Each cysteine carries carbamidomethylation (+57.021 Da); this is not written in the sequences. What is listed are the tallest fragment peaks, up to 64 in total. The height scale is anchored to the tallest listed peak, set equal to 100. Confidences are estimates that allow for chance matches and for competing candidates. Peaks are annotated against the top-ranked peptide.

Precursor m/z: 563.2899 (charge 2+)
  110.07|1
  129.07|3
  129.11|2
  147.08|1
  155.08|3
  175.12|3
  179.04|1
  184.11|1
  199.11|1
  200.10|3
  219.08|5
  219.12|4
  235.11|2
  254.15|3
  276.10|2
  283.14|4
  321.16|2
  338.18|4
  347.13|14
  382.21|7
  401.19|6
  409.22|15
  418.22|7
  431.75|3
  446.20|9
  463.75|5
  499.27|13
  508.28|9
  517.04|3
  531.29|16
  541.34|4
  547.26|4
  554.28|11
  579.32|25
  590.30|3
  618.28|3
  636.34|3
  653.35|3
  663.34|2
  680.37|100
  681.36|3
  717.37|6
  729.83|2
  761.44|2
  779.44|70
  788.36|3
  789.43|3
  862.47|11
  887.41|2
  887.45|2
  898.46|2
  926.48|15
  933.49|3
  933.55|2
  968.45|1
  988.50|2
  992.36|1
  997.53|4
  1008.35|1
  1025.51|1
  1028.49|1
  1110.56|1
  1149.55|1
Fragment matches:
175.12 y1 +R
338.18 y2 +Y
409.22 y3 +A
508.28 y4 +V
579.32 y5 +A
680.37 y6 +T
779.44 y7 +V
926.48 y8 +M(+15.99)
463.75 y8(2+)
997.53 y9 +A
499.27 y9(2+)
129.07 b2 +GA
200.10 b3 +A
347.13 b4 +M(+15.99)
446.20 b5 +V
547.26 b6 +T
717.37 b8 +AV
321.16 y2-NH3
663.34 y6-NH3
761.44 y7-H2O
862.47 y8-CH4SO
283.14 b4-CH4SO
531.29 parent-CH4SO(2+)
554.28 parent-H2O(2+)
219.08 internal AM(+15.99)
235.11 internal AY
Candidate peptides:
#1 GAAM(+15.99)VTAVAYR	high
Modifications: oxidation on M4
Formula: C48H80N14O15S
Intensity explained: 79%
Bond coverage: 9 of 10
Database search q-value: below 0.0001
Order not fixed by the main ion series: G1-A2

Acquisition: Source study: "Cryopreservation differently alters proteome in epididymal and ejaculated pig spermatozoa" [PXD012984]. Sample source (organism): Sus scrofa domesticus. Recorded for this sample: material: spermatozoa. The digesting enzyme was trypsin. Instrument of acquisition: TripleTOF 5600.